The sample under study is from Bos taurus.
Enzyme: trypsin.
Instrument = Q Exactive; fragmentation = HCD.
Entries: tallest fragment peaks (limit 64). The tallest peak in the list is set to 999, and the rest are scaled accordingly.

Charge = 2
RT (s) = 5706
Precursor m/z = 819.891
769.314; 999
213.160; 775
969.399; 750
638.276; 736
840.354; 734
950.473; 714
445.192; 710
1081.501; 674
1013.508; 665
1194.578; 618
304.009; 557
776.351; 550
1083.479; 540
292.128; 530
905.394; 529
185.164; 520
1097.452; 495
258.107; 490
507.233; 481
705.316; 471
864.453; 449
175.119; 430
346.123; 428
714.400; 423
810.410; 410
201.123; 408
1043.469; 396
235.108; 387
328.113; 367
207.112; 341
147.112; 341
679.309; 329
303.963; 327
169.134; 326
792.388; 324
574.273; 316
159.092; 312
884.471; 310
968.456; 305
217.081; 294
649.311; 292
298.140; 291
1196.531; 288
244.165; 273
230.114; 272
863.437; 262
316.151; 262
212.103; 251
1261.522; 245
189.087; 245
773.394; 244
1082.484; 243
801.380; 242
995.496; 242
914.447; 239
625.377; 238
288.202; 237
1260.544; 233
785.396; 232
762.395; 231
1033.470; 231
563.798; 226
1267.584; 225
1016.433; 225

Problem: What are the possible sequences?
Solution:
1) DTEVLMSALSAMQDK | very strong, 99%

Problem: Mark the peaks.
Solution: y9 = 950.47; b4 = 445.19; y10 = 1081.50; y11 = 1194.58; b7 = 776.35; b3 = 346.12; b3-H2O = 328.11; y1 = 147.11; y6 = 679.31; y7 = 792.39; y5-H2O = 574.27; b2 = 217.08; y8 = 863.44; a2 = 189.09
Looks chimeric with: LVVTQEDVELAYQEAMMNM[+15.9949]AR (3+), giving y1 = 175.12; b2 = 213.16; y4 = 507.23; y5 = 638.28; y6 = 769.31; y7 = 840.35; b8 = 884.47; y8 = 969.40; b9 = 1013.51; y9 = 1097.45